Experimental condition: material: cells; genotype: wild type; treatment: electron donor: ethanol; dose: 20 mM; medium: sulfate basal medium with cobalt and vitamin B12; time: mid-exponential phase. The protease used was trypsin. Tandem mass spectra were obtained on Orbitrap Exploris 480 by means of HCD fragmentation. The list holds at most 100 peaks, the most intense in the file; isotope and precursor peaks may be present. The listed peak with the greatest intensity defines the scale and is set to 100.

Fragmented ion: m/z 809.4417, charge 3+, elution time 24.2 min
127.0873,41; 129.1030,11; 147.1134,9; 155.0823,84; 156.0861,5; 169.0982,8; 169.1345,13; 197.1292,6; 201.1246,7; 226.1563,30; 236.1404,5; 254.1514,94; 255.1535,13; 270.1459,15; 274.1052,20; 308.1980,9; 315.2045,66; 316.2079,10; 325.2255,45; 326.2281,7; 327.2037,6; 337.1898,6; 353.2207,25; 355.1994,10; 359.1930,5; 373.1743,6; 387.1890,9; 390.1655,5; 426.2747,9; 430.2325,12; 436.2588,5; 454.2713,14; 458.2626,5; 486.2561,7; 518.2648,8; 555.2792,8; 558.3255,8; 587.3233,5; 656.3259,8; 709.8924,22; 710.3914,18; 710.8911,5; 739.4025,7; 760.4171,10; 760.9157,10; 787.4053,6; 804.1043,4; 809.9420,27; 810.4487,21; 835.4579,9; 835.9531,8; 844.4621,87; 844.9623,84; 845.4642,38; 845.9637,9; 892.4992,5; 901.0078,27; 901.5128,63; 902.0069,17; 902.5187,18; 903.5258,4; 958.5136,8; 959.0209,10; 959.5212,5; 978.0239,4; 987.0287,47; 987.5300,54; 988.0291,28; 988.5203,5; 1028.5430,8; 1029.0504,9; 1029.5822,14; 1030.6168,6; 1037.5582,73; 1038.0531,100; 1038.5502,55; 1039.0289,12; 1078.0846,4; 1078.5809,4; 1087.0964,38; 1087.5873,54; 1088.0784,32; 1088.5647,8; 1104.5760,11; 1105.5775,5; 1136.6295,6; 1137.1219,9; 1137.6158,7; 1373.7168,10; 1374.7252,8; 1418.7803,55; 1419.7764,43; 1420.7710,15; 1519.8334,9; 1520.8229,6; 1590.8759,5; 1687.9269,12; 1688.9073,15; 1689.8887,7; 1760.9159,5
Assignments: 147.11 (y1 +K), 315.20 (y3 +PA), 430.23 (y4 +D), 558.33 (y5 +K), 901.51 (y8 +PFV), 1418.78 (y12), 709.89 (y12²⁺), 1519.83 (y13 +T), 760.42 (y13²⁺), 1590.88 (y14 +A), 1687.93 (y15 +P), 844.46 (y15²⁺), 901.01 (y16²⁺ +L), 958.51 (y17²⁺ +D), 987.03 (y18²⁺ +G), 1037.56 (y19²⁺ +T), 1087.10 (y20²⁺ +V), 1136.63 (y21²⁺ +V), 155.08 (b2 +GP), 254.15 (b3 +V), 353.22 (b4 +V), 454.27 (b5 +T), 739.40 (b8 +GDL), 129.10 (y1-H2O), 201.12 (y2-NH3), 835.46 (y15-H2O²⁺), 892.50 (y16-NH3²⁺), 978.02 (y18-H2O²⁺), 1028.54 (y19-H2O²⁺), 1078.08 (y20-H2O²⁺), 236.14 (b3-H2O), 436.26 (b5-H2O), 127.09 (a2), 226.16 (a3), 325.23 (a4), 426.27 (a5), 169.10 (int PA), 169.13 (int PV-CO), 197.13 (int PV), 270.15 (int PAT), 274.11 (int TGD), 337.19 (int EKP-H2O), 355.20 (int EKP), 373.17 (int VTGD), 387.19 (int TGDL), 390.17 (int PYE), 518.26 (int PYEK), 587.32 (int PFVKD), 156.09 (b2 M+1), 255.15 (b3 M+1), 316.21 (y3 M+1), 326.23 (a4 M+1), 710.39 (y12²⁺ M+1), 710.89 (y12²⁺ M+2), 760.92 (y13²⁺ M+1), 835.95 (y15-H2O²⁺ M+1), 844.96 (y15²⁺ M+1), 845.46 (y15²⁺ M+2), 845.96 (y15²⁺ M+3), 902.52 (y8 M+1), 903.53 (y8 M+2), 959.02 (y17²⁺ M+1), 959.52 (y17²⁺ M+2), 987.53 (y18²⁺ M+1), 988.03 (y18²⁺ M+2), 1029.05 (y19-H2O²⁺ M+1), 1038.05 (y19²⁺ M+1), 1038.55 (y19²⁺ M+2), 1078.58 (y20-H2O²⁺ M+1), 1137.12 (y21²⁺ M+1), 1137.62 (y21²⁺ M+2), 1419.78 (y12 M+1), 1420.77 (y12 M+2)
Best candidate: GPVVTGDLPATPYEKPFVKDPAK
How sure: very strong
PTMs: none
Elemental formula: C113H176N26O33